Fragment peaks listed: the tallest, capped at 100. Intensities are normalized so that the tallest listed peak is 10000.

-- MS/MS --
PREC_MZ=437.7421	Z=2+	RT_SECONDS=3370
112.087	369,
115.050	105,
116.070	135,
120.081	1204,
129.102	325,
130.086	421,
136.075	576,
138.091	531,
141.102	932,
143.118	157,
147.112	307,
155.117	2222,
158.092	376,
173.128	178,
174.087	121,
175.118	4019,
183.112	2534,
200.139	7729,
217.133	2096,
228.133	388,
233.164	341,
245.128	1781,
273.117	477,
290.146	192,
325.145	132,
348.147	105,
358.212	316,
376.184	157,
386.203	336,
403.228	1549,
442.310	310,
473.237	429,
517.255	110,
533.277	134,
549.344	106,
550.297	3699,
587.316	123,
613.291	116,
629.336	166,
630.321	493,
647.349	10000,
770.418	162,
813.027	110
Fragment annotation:
y1+ +R 175.12
y2+ +D 290.15
y3+ +L 403.23
y4+ +F 550.30
y5+ +P 647.35
b2+ +NL 228.13
y1-NH3+ 158.09
y2-NH3+ 273.12
y3-NH3+ 386.20
y5-H2O+ 629.34
y5-NH3+ 630.32
a2+ 200.14
internal PF-CO 217.13
internal PF 245.13
internal LPF 358.21
internal FLD 376.18
internal PFLD 473.24
Imm-R-NH3 112.09
Imm-F 120.08
Peptide call: NLPFLDR (confidence 99%)
Mods: none; Error: -1.4 ppm; Intensity explained: 78%; Bond coverage: 5 of 6; Protein match: Uncharacterized protein (HMPREF9195_01169, A0AA87NLY9); Residues: 78-84; Residues the ladder does not order: N1-L2

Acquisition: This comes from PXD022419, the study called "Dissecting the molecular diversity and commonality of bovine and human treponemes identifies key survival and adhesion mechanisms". Conditions of this sample: material: cell pellet. The proteins had been digested by trypsin. MS used: Q Exactive.